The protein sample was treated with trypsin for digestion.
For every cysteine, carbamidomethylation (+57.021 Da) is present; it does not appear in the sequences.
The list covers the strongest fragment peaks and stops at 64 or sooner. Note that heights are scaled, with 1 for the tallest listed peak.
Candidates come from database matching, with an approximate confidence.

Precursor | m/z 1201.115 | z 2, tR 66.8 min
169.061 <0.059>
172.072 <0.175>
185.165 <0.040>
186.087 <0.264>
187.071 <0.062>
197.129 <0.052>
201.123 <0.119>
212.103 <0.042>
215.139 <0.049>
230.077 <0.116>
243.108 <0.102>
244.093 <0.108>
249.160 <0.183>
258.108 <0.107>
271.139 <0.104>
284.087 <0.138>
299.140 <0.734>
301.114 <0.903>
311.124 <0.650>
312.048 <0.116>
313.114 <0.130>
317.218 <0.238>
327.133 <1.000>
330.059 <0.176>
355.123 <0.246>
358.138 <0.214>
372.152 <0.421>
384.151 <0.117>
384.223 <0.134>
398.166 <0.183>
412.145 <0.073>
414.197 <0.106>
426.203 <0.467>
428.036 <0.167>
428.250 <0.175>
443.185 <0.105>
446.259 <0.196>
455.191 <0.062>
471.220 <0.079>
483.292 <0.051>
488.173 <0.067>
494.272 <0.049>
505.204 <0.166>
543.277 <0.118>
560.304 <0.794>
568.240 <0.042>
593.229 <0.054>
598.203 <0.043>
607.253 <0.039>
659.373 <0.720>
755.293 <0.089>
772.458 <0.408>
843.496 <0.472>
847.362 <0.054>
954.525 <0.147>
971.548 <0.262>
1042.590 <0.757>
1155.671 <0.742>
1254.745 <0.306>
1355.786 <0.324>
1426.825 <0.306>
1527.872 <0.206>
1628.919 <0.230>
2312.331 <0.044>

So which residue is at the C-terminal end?
Lysine, written K.

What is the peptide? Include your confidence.
ANDAAGDGTTTATVLAQAIVNEGLK
Estimated probability: 99%

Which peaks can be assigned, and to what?
* 317.218 = y3
* 446.259 = y4
* 560.304 = y5
* 659.373 = y6
* 772.458 = y7
* 843.496 = y8
* 971.548 = y9
* 1042.590 = y10
* 1155.671 = y11
* 1254.745 = y12
* 1355.786 = y13
* 1426.825 = y14
* 1527.872 = y15
* 1628.919 = y16
* 186.087 = b2
* 301.114 = b3
* 372.152 = b4
* 443.185 = b5
* 428.250 = y4-H2O
* 543.277 = y5-NH3
* 954.525 = y9-NH3
* 169.061 = b2-NH3
* 284.087 = b3-NH3
* 355.123 = b4-NH3
* 755.293 = b9-H2O
* 187.071 = int DA
* 201.123 = int TV
* 230.077 = int ND
* 244.093 = int NE
* 258.108 = int DAA
* 271.139 = int AQA
* 384.223 = int LAQA
* 414.197 = int NEGL